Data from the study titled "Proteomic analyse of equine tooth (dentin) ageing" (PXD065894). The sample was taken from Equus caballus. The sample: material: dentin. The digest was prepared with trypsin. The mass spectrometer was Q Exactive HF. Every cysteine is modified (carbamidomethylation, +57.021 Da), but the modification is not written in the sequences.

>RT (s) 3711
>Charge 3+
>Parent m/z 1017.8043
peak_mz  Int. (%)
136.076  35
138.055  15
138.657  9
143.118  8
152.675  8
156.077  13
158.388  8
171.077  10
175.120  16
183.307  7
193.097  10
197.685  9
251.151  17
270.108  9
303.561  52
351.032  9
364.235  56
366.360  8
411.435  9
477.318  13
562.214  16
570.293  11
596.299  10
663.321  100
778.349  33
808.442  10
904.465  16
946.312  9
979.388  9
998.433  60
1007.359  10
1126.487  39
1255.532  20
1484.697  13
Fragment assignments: 175.120 (y1 +R) | 663.321 (y6) | 778.349 (y7 +N[Deamidated]) | 998.433 (y9 +GY) | 1126.487 (y11 +GA) | 1255.532 (y12 +E) | 251.151 (b2 +LH) | 364.235 (b3 +L) | 477.318 (b4 +L) | 808.442 (b7 +PSM[Oxidation]) | 596.299 (b11^2) | 904.465 (b8-H2O) | 270.108 (int PDG) | 562.214 (int PDGYE) | 136.076 (imm Y)
Candidate peptides:
1) LHLLPSM[Oxidation]NPDGYEVAAAEGAGYN[Deamidated]GWTSGR as its M+1 isotope (medium)
Precursor neutral mass: 3050.391 Da (M+1 peak)